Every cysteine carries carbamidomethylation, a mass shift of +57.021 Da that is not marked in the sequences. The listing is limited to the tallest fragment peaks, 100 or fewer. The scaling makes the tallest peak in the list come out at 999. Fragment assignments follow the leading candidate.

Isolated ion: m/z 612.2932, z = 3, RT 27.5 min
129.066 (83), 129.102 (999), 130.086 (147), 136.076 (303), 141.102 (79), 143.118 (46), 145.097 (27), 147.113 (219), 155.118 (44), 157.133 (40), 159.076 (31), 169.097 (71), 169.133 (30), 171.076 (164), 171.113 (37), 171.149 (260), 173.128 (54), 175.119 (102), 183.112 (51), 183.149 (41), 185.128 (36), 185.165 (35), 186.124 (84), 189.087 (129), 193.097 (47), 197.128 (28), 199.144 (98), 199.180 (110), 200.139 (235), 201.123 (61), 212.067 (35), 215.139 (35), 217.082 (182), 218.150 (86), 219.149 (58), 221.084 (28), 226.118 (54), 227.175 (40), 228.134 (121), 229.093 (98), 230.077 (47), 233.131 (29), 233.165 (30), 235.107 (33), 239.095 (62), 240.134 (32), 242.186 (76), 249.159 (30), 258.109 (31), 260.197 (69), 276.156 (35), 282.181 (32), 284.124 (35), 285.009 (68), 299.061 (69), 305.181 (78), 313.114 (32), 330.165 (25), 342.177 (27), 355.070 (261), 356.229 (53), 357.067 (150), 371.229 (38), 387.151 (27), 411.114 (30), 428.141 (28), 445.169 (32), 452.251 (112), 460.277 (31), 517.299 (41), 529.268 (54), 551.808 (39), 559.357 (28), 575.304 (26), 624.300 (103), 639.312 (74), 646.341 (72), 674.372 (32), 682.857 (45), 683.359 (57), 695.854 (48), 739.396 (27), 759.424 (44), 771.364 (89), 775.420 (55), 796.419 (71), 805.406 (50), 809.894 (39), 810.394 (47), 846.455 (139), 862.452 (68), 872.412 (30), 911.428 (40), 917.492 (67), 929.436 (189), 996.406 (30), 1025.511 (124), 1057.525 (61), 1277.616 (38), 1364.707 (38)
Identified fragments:
129.102  y1-H2O
136.076  immonium Y
200.139  y2-H2O
147.113  y1
929.436  y9
217.082  b2
130.086  y1-NH3
189.087  a2
452.251  y4
624.300  y6
771.364  y7
218.150  y2
305.181  y3
639.312  y12++
1057.525  y10
201.123  y2-NH3
529.268  y10++
695.854  y13++
810.394  y15++ 13C
911.428  y9-H2O
809.894  y15++
1277.616  y12
445.169  b4
313.114  b3-H2O
872.412  y8
428.141  b4-NH3
342.177  internal NNL
Putative peptide: TDNNLGYKGTFGDFSAK
Certainty: 0.99
Modifications: none; Mass error: +2.4 ppm; Intensity explained: 44%; Backbone bonds with an ion: 12 of 16; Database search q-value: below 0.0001; Species: Aliivibrio salmonicida; Residues whose order the peaks leave open: T1-D2, G6-Y7, G12-D13

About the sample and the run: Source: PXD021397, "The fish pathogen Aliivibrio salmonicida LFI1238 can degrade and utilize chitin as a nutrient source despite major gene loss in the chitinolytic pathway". Species sampled: Aliivibrio salmonicida LFI1238. Digestion protease: trypsin. Peptides were fragmented with HCD and the spectra were recorded on Q Exactive.